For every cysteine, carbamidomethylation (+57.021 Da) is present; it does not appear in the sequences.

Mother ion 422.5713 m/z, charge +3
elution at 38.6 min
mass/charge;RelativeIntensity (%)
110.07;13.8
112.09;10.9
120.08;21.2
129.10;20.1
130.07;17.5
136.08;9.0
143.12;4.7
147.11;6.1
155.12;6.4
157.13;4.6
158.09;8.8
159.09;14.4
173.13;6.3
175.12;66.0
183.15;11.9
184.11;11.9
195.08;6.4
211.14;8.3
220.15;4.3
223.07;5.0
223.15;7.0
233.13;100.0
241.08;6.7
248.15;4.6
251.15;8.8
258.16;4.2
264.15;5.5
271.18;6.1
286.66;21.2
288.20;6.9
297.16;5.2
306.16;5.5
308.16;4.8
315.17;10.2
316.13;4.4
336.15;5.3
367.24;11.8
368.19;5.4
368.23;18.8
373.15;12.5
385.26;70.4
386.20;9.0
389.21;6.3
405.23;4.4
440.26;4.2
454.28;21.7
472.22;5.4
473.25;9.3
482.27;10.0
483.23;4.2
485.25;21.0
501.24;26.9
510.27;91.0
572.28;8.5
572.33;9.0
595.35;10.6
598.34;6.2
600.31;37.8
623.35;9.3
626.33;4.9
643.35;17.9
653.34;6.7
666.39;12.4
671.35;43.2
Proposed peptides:
- KGEWVALN(-nh3)PLR (prob. 0.75)
Fragment ions: {"immonium R-NH3": 112.09, "y1-NH3": 158.09, "immonium W": 159.09, "y1": 175.12, "int(PL-CO)": 183.15, "int(N(-nh3)P)": 195.08, "int(PL)": 211.14, "y4-NH3++": 233.13, "y2-NH3": 271.18, "y2": 288.20, "b3-H2O": 297.16, "int(LN(-nh3)P)": 308.16, "b3": 315.17, "int(EW)": 316.13, "y3-H2O": 367.24, "y3-NH3": 368.23, "int(GEW)": 373.15, "y3": 385.26, "int(GEWV)": 472.22, "a4": 473.25, "y4": 482.27, "b4-H2O": 483.23, "b4": 501.24, "y5": 595.35, "b5": 600.31, "a6": 643.35, "b6-H2O": 653.34, "y6": 666.39, "b6": 671.35}

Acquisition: Species listed for the study: Homo sapiens and Mycobacterium tuberculosis H37Rv. Sample conditions: material: exhaled breath condensate; extract: total protein, trypsin digest. Peptides were produced with trypsin as the protease. Measurements were performed with Q Exactive HF-X as the instrument.